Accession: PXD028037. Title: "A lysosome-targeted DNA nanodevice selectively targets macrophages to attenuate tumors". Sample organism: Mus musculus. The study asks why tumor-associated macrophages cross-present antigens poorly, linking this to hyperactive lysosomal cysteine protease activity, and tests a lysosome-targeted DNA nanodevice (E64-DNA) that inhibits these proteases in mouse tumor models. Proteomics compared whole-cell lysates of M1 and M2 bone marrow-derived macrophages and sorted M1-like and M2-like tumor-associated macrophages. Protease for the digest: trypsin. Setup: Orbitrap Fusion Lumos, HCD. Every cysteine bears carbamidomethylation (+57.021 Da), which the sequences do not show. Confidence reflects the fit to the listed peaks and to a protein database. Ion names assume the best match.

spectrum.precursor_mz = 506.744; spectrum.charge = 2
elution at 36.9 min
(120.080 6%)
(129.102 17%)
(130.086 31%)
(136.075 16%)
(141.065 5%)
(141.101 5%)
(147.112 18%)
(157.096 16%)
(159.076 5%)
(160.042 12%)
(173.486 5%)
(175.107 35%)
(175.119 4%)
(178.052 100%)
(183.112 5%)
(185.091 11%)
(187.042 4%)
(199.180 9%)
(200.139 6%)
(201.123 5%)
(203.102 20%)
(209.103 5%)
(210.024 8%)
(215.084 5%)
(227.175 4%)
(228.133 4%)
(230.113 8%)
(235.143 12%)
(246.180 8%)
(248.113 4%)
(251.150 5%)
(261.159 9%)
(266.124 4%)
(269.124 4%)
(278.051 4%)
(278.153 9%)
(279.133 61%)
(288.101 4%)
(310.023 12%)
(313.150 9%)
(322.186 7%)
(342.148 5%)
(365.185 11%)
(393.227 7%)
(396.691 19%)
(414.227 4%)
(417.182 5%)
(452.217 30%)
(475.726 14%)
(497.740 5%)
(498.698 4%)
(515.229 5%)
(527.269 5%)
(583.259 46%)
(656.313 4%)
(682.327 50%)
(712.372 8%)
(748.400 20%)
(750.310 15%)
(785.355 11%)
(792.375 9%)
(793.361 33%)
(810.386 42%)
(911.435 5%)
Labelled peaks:
mz,ion
147.112,y1
278.153,y2
365.185,y3
452.217,y4
583.259,y5
682.327,y6
810.386,y7
911.435,y8
203.102,b2
129.102,y1-H2O
130.086,y1-NH3
792.375,y7-H2O
793.361,y7-NH3
396.691,y7-H2O++
185.091,b2-H2O
313.150,b3-H2O
175.107,a2
497.740,precursor-H2O++
200.139,internal-QV-CO
228.133,internal-QV
230.113,internal-TQ
Best hit: TTQVMSSMK - confident, 99%
Modified residues: none; Theoretical neutral mass: 1011.4729 Da; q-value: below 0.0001; Source protein: RUN and FYVE domain-containing protein 1 (Rufy1, Q8BIJ7); Protein positions: 495-503; Organism: Mus musculus; Neutral mass: 1011.473 Da